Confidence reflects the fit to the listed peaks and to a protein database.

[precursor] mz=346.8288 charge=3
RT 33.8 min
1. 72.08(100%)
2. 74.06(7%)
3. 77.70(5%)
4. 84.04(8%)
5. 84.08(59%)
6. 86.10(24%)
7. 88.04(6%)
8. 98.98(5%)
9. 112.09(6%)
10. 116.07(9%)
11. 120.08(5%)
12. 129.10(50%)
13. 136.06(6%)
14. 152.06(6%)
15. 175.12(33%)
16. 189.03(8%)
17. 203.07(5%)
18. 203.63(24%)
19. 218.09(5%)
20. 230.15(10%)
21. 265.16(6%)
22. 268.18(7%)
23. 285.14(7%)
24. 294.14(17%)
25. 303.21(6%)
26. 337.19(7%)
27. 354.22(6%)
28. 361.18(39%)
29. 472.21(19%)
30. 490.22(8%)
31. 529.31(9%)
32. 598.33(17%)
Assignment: KRS[Phospho]PEGER
ID confidence: 99%
Could also be: none close
PTMs: phosphorylation on S3 | Calculated monoisotopic mass: 1037.4655 Da | Explained intensity: 40% | Cleavages seen: 4 of 7 | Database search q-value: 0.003 | Order not shown by the fragments: K1-S3, G6-E7
Fragment ions:
mz,ion
84.08,imm. K-17
361.18,y3
175.12,y1
472.21,y4-18
294.14,y5(2+)
490.22,y4
84.04,imm. E-18
285.14,y5-18(2+)
268.18,b2-17
354.22,b3-98
112.09,imm. R-17
218.09,b3-17(2+)

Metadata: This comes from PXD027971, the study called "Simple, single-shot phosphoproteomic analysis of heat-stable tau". Organisms in this study: Macaca mulatta and Rattus norvegicus. Proteolysis: trypsin. Instrument used: Q Exactive.